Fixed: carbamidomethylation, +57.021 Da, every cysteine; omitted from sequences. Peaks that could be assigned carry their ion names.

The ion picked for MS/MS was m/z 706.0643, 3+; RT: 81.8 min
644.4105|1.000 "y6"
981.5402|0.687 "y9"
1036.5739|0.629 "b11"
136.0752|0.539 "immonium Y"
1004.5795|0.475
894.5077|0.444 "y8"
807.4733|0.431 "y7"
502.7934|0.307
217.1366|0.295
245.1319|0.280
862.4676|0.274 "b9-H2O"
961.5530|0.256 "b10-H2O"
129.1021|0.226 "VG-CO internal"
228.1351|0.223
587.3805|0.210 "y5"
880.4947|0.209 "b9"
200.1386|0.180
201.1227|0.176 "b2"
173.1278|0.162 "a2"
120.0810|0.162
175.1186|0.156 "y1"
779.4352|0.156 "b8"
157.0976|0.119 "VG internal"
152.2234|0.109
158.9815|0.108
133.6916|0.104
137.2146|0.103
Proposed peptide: SLLVSHAATVGVSSYGSVLLR
Confidence in the match: almost certain
Elemental formula: C94H158N26O29 | Intensity explained: 71% | Cleavages seen: 10 of 20 | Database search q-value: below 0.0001 | From protein: RNA helicase-1 (TGME49_210370, A0A125YV61) | Protein positions: 206-226 | Species: Toxoplasma gondii

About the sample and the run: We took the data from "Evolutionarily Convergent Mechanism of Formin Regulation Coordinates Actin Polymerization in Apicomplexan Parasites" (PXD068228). Origin (species): Toxoplasma gondii ME49. Conditions of this sample: strain: ME49; extract: in-gel tryptic digest. Proteolysis: trypsin. Acquisition was done on Orbitrap Eclipse.